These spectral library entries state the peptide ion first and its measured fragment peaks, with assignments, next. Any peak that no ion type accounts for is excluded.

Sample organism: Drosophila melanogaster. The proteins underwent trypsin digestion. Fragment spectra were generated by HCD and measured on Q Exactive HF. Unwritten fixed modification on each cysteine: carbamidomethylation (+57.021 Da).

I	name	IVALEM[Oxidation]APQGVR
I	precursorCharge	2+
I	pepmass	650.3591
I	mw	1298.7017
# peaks
• '102.055' '33' = imm(E)
• '157.134' '228' = int AL-CO
• '175.119' '257' = y1+
• '185.128' '162' = int AL
• '185.165' '999' = a2+
• '213.160' '746' = b2+
• '215.139' '63' = int LE-CO
• '243.133' '102' = int LE
• '277.084' '29' = int EM[Oxidation]
• '284.197' '519' = b3+
• '331.207' '107' = y3+
• '459.268' '29' = y4+
• '461.205' '39' = int ALEM[Oxidation]
• '556.319' '617' = y5+
• '627.358' '387' = y6+
• '710.391' '219' = y7-CH4SO+
• '774.390' '354' = y7+
• '839.436' '362' = y8-CH4SO+
• '903.436' '476' = y8+
• '952.515' '157' = y9-CH4SO+
• '1023.563' '456' = y10-CH4SO+
• '1087.557' '512' = y10+
How sure: 0.99

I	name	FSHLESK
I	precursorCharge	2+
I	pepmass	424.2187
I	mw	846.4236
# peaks
• '60.045' '28' = imm(S)
• '84.045' '208' = imm(E-H2O)
• '84.082' '253' = imm(K-NH3)
• '86.097' '249' = imm(L/I)
• '102.055' '98' = imm(E)
• '110.072' '236' = imm(H)
• '120.081' '999' = imm(F)
• '129.103' '223' = y1-H2O+
• '130.087' '113' = y1-NH3+
• '147.113' '168' = y1+
• '207.113' '206' = a2+
• '216.134' '23' = y2-H2O+
• '234.146' '172' = y2+
• '235.108' '42' = b2+
• '307.169' '228' = y5++
• '341.674' '23' = y6-H2O++
• '345.179' '32' = y3-H2O+
• '350.684' '105' = y6++
• '354.157' '31' = b3-H2O+
• '363.185' '34' = y3+
• '372.166' '79' = b3+
• '415.209' '143' = precursor-H2O++
• '467.225' '44' = int SHLE
• '476.273' '83' = y4+
• '485.242' '25' = b4+
How sure: 0.99

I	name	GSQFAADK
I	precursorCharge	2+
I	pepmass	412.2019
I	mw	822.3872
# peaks
• '60.046' '144' = imm(S)
• '84.045' '380' = imm(Q-NH3)
• '84.082' '449' = imm(K-NH3)
• '88.040' '305' = imm(D)
• '101.072' '999' = imm(Q)
• '117.066' '341' = a2+
• '120.081' '160' = imm(F)
• '127.051' '186' = b2-H2O+
• '129.103' '478' = y1-H2O+
• '130.087' '357' = y1-NH3+
• '145.061' '295' = b2+
• '147.113' '800' = y1+
• '255.108' '61' = b3-H2O+
• '262.140' '346' = y2+
• '331.169' '205' = y6-H2O++
• '333.179' '307' = y3+
• '404.213' '390' = y4+
• '551.282' '355' = y5+
How sure: 0.99

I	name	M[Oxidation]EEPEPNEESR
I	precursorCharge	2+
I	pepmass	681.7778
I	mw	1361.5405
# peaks
• '102.055' '107' = imm(E)
• '175.119' '56' = y1+
• '213.087' '60' = b2-CH4SO+
• '249.090' '107' = a2+
• '259.074' '182' = b2-H2O+
• '262.152' '56' = y2+
• '277.084' '405' = b2+
• '342.130' '86' = b3-CH4SO+
• '406.127' '414' = b3+
• '731.328' '421' = y6+
• '957.428' '999' = y8+
How sure: 0.99